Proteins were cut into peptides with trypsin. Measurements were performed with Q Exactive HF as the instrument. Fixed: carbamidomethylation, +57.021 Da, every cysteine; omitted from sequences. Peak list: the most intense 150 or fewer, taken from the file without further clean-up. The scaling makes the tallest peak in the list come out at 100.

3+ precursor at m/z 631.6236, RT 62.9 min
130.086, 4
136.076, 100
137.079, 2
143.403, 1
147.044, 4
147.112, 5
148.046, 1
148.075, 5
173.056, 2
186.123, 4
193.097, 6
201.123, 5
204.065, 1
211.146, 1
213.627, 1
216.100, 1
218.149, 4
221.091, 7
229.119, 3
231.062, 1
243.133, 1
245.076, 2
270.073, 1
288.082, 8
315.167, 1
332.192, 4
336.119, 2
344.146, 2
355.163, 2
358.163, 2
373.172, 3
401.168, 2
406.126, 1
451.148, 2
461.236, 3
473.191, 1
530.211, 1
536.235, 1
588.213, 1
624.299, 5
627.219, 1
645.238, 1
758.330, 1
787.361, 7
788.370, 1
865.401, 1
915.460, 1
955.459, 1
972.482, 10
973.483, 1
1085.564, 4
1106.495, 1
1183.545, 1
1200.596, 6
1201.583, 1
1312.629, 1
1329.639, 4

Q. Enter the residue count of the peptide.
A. Residue count: 16.

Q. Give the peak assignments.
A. y(1)-NH3 at 130.086, immonium Y at 136.076, immonium Y iso1 at 137.079, y(1) at 147.112, internal GD at 173.056, internal GK at 186.123, a(2) at 193.097, y(2)-NH3 at 201.123, y(2) at 218.149, b(2) at 221.091, internal DI at 229.119, internal DD at 231.062, internal IE at 243.133, internal ED at 245.076, internal GDD at 288.082, y(3)-NH3 at 315.167, y(3) at 332.192, b(3) at 336.119, internal DDI at 344.146, internal DIE at 358.163, internal GDDI at 401.168, b(4) at 451.148, y(4) at 461.236, internal DDIE at 473.191, y(5) at 624.299, y(6) at 787.361, y(6) iso1 at 788.370, y(15)++ at 865.401, y(7) at 915.460, y(8)-NH3 at 955.459, y(8) at 972.482, y(8) iso1 at 973.483, y(9) at 1085.564, b(10) at 1106.495, y(10)-NH3 at 1183.545, y(10) at 1200.596, y(11)-NH3 at 1312.629, y(11) at 1329.639

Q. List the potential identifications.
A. YGDDIEDLGKYYENAK (very strong)